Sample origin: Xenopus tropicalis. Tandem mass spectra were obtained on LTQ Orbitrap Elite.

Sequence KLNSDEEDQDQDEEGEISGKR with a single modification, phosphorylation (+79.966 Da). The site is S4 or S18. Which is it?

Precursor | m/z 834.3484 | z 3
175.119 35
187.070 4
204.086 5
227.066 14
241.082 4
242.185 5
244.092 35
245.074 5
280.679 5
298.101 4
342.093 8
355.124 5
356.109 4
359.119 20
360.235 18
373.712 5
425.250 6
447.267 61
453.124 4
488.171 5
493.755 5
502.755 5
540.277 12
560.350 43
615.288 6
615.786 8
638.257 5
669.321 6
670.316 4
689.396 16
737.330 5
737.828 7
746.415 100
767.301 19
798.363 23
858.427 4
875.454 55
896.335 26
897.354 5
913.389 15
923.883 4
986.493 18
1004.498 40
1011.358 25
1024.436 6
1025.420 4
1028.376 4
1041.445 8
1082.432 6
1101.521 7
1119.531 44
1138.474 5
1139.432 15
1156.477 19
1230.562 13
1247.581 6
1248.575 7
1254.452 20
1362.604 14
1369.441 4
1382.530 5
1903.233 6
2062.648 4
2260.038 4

The signal assigned to y4 at 447.267, y7 at 746.415 and y8 at 875.454 is compatible with S4 and not with S18. The answer is S4, corresponding to KLNS[+79.9663]DEEDQDQDEEGEISGKR.

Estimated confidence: 99%
Marked peaks: 175.119 y1 | 187.070 internal EG | 227.066 internal DE-H2O | 242.185 b2 | 244.092 internal DQ | 245.074 internal DE | 280.679 y5^2 | 359.119 internal DQD | 360.235 y3 | 373.712 y7^2 | 425.250 b4-H3PO4 | 447.267 y4 | 493.755 y9-H2O^2 | 502.755 y9^2 | 540.277 b5-H3PO4 | 560.350 y5 | 615.288 y11-H2O^2 | 615.786 y11-NH3^2 | 638.257 b5 | 669.321 b6-H3PO4 | 670.316 b6-H3PO4 13C | 689.396 y6 | 737.330 y13-NH3^2 | 737.828 y13-NH3^2 13C | 746.415 y7 | 767.301 b6 | 798.363 b7-H3PO4 | 858.427 y8-NH3 | 875.454 y8 | 896.335 b7 | 897.354 b7 13C | 913.389 b8-H3PO4 | 923.883 y16-NH3^2 | 986.493 y9-H2O | 1004.498 y9 | 1011.358 b8 | 1024.436 y18-H3PO4^2 | 1041.445 b9-H3PO4 | 1101.521 y10-H2O | 1119.531 y10 | 1139.432 b9 | 1156.477 b10-H3PO4 | 1230.562 y11-NH3 | 1247.581 y11 | 1248.575 y11 13C | 1254.452 b10 | 1362.604 y12 | 1382.530 b11